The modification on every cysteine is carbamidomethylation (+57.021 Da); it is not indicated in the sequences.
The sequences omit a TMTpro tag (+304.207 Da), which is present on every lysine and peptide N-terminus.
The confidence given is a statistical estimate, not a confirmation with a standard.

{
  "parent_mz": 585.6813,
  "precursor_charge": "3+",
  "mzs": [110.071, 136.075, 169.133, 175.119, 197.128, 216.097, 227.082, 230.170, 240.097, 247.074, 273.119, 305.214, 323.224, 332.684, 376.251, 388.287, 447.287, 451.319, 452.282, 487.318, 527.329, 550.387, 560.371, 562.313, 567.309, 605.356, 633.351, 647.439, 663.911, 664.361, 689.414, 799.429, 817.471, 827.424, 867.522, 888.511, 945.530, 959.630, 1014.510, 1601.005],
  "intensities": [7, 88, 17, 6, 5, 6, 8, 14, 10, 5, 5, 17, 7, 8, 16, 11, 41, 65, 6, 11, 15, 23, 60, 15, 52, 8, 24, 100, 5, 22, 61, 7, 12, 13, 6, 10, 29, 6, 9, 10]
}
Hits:
#1 AAIEQAGYPVK 99%
Formula: C68[13C]14H133N15[15N]4O22
Theoretical neutral mass: 1754.0224 Da
Error: -0.2 ppm
Share of listed intensity explained: 65%
Fragment matches:
y1	451.319
y2	550.387
y3	647.439
y5	867.522
b1	376.251
b2	447.287
b3	560.371
b4	689.414
b5	817.471
b6	888.511
b7	945.530
int. PV-CO	169.133
int. PV	197.128
immonium Y	136.075
cleaved tag	305.214

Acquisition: Peptides were generated by digestion with trypsin. The data come from Orbitrap Exploris 480. Where isotope peaks gave a fragment's charge, it was converted to its singly charged m/z.